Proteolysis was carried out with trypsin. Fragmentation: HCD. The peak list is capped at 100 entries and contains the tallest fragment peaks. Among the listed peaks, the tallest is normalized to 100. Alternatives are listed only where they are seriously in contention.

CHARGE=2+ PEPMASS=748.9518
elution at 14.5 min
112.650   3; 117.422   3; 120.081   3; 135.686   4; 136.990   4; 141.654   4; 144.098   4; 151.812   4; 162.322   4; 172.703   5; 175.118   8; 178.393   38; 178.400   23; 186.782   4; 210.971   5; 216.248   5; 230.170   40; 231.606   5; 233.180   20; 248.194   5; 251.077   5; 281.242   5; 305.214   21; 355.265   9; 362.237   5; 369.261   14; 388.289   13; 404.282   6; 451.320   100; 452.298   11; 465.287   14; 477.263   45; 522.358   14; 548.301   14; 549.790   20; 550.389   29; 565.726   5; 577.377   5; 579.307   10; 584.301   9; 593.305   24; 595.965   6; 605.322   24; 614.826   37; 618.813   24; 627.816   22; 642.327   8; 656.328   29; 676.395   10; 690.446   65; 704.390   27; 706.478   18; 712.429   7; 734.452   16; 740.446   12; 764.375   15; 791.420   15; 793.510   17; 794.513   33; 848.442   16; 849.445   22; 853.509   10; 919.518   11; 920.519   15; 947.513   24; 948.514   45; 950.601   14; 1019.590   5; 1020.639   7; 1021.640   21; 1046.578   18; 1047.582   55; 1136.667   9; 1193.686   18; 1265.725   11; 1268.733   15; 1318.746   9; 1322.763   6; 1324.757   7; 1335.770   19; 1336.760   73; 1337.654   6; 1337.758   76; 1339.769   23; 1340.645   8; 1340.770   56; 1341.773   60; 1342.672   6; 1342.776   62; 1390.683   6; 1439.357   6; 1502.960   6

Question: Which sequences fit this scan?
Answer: (tmtpro)-GDAGVSGVVK(tmtpro)
Estimated confidence: high

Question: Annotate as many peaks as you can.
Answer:
m/z 305.21: tag ion
m/z 362.24: b1
m/z 451.32: y1
m/z 477.26: b2
m/z 548.30: b3
m/z 550.39: y2
m/z 605.32: b4
m/z 676.40: a5
m/z 704.39: b5
m/z 706.48: y4
m/z 791.42: b6
m/z 793.51: y5
m/z 848.44: b7
m/z 919.52: a8
m/z 947.51: b8
m/z 1020.64: y8
m/z 1046.58: b9

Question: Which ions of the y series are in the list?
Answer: y1, y2, y4, y5 and y8.

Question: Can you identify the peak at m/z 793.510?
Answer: The peak at m/z 793.510 is the ion y5, which here means the last 5 residues (SGVVK), charge 1+.

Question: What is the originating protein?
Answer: Superoxide dismutase [Cu-Zn] (SOD1, P00445), residues 10 to 19.

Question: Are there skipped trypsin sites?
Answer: None were missed.